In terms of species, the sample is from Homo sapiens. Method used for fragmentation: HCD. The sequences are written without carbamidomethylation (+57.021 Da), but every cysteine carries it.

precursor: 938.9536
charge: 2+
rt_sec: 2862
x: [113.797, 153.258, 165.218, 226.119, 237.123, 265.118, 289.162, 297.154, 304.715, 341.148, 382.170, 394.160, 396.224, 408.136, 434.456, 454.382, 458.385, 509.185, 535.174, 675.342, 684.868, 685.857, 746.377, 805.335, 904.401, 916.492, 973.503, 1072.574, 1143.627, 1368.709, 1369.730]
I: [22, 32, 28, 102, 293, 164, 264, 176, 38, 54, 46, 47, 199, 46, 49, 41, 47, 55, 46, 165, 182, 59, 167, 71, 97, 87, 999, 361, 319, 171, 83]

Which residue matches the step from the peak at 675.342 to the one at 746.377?
Taking the difference yields 71.035, in agreement with alanine (A), residue mass 71.037.

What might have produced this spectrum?
TYEDPQAVGGLASALDNR
Assignment confidence: confident

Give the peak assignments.
m/z 289.16: y2
m/z 675.34: y6
m/z 746.38: y7
m/z 916.49: y9
m/z 973.50: y10
m/z 1072.57: y11
m/z 1368.71: y14
m/z 684.87: y14²⁺
m/z 265.12: b2
m/z 394.16: b3
m/z 509.19: b4
m/z 805.34: b7
m/z 904.40: b8
m/z 237.12: a2
m/z 226.12: internal-PQ
m/z 297.15: internal-PQA
m/z 341.15: internal-DPQ
m/z 396.22: internal-PQAV